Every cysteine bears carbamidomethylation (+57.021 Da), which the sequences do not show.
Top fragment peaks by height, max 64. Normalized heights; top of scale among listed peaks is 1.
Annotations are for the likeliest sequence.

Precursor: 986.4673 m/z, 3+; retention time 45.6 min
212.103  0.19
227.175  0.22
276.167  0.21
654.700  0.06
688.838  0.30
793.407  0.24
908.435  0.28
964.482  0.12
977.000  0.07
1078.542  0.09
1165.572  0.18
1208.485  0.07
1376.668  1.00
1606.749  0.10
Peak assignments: y2+ +TR (276.167); y7+ (793.407); y8+ +D (908.435); y10+ +GL (1078.542); y11+ +S (1165.572); y13+ +PN (1376.668); y13++ (688.838); y15+ +TE (1606.749); b2+ +II (227.175); internal PN (212.103)
Potential peptides:
1. IISGEDKMCFAVTEPNSGLDTSSLETR (very likely)
PTMs: only the fixed ones
Elemental formula: C123H201N33O47S2
Mass error: +0.2 ppm
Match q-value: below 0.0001
From protein: Acyl-CoA dehydrogenase (CCNA_02413, A0A0H3CC12)
Residues: 116-142
Organism: Caulobacter vibrioides
Neutral mass: 2956.380 Da
Order not shown by the fragments: S3-V12, T13-E14, P15-N16, G18-L19, T21-E25, T26-R27

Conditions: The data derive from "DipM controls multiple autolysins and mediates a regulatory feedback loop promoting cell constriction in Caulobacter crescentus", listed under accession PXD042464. The biological material was derived from Caulobacter vibrioides. Recorded for this sample: strain: NA1000 derivative; material: cells; extract: anti-FLAG co-immunoprecipitation after formaldehyde crosslinking. The proteins were cleaved with trypsin. Instrument = Q Exactive Plus; fragmentation = HCD.